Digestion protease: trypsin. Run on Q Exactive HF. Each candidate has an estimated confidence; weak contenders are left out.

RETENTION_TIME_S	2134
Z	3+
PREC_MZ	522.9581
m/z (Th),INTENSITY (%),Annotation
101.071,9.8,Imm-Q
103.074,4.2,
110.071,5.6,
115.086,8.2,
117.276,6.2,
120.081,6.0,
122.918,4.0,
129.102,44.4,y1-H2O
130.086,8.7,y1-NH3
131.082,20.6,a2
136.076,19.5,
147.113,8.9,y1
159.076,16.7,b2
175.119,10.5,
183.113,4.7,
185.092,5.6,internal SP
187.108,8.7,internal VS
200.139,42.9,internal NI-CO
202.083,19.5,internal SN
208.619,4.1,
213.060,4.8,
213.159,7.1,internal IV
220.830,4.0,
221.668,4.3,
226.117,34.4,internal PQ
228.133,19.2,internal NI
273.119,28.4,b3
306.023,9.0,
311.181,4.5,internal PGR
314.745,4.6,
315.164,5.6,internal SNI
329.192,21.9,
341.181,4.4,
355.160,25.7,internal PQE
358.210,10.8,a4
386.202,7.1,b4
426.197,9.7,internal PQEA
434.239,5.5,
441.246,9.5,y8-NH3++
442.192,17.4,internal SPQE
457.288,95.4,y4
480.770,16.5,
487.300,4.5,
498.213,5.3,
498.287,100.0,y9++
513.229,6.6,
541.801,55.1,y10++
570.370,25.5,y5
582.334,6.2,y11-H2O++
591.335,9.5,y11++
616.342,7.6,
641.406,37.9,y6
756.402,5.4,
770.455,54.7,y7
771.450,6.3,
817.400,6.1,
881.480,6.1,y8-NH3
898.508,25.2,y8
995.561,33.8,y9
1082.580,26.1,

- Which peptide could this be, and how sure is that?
  ASNIVSPQEALPGRK
Probability: 0.99
Also possible: none found

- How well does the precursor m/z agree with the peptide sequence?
  Computed m/z 522.9581, giving -0.1 ppm error.

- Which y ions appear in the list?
  y1, y4, y5, y6, y7, y8, y9, y10 and y11.